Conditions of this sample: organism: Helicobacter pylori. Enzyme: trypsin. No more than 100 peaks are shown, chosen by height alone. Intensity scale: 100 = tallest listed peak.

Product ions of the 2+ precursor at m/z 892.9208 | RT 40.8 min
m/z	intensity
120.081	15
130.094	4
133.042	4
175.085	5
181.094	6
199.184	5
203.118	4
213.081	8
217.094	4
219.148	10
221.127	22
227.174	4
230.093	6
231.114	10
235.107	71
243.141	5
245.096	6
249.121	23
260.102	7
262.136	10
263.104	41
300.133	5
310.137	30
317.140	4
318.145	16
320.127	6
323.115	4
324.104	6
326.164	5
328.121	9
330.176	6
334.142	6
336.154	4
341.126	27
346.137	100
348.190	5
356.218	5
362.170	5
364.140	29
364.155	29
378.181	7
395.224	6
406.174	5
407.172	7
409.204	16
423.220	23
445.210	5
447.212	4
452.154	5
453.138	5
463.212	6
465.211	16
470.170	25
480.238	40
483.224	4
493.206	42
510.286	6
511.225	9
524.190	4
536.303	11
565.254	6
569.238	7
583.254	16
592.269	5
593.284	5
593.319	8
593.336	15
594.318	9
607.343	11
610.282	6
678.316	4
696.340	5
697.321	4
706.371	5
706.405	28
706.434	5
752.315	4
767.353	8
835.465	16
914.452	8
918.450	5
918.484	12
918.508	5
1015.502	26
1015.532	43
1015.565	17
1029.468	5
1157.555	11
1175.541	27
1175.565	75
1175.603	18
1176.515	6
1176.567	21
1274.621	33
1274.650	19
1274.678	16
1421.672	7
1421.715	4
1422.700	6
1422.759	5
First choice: DFTFVC[Carbamidomethyl]PT[Dehydrated]EIIAFDK
ID confidence: 0.65
Not ruled out: DFTFVC[Carbamidomethyl]PTE[Dehydrated]IIAFDK (prob. 0.20)
Source protein: Alkyl hydroperoxide reductase C (ahpC, P21762)
Position in protein: 44-58
Peaks accounted for under the best match: F immonium 120.081, C(cam) immonium 133.042, int PT[Dehydrated] 181.094, int FT-CO 221.127, int II 227.174, a2 235.107, b2-H2O 245.096, int FT 249.121, int VC[Carbamidomethyl] 260.102, y2 262.136, b2 263.104, int PT[Dehydrated]E 310.137, int C[Carbamidomethyl]PT[Dehydrated]-H2O 323.115, int TFV-H2O 330.176, a3 336.154, int C[Carbamidomethyl]PT[Dehydrated] 341.126, b3-H2O 346.137, int TFV 348.190, int EII 356.218, b3 364.155, int FVC[Carbamidomethyl] 407.172, y3 409.204, int PT[Dehydrated]EI 423.220, y4-NH3 463.212, int C[Carbamidomethyl]PT[Dehydrated]E 470.170, y4 480.238, b4-H2O 493.206, b4 511.225, int PT[Dehydrated]EII 536.303, b5-H2O 592.269, y5 593.336, int PT[Dehydrated]EIIA 607.343, b5 610.282, y6 706.405, b6-H2O 752.315, y7 835.465, y8 918.484, y9 1015.532, y10-H2O 1157.555, y10 1175.565, y10 iso1 1176.567, y11 1274.650, y12 1421.715